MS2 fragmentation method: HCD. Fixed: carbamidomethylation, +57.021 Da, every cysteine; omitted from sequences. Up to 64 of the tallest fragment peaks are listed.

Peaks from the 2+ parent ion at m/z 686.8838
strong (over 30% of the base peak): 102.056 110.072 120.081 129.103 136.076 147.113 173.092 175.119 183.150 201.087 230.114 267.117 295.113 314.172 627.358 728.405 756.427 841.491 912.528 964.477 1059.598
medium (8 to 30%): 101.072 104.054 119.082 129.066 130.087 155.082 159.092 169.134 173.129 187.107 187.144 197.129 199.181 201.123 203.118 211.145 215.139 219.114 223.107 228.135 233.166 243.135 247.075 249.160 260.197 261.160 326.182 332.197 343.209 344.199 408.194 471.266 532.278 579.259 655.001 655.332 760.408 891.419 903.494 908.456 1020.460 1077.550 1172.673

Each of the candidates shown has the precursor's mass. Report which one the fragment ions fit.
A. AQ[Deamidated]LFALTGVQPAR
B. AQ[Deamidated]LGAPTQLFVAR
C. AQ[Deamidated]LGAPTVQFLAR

A: AQ[Deamidated]LFALTGVQPAR. Number of matched b and y ions: 12 for A, 5 for B and 5 for C.

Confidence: 0.99
Identified fragments: 175.12 is y(1) | 343.21 is y(3) | 471.27 is y(4) | 627.36 is y(6) | 728.41 is y(7) | 841.49 is y(8) | 912.53 is y(9) | 1059.60 is y(10) | 1172.67 is y(11) | 201.09 is b(2) | 314.17 is b(3) | 532.28 is b(5) | 326.18 is y(3)-NH3 | 173.09 is a(2) | 187.14 is LT-CO internal | 197.13 is LT-H2O internal | 215.14 is LT internal | 219.11 is FA internal | 228.14 is VQ internal | 233.17 is LF-CO internal | 243.14 is Q[Deamidated]L internal | 261.16 is LF internal | 332.20 is LFA internal | 101.07 is Q immonium | 120.08 is F immonium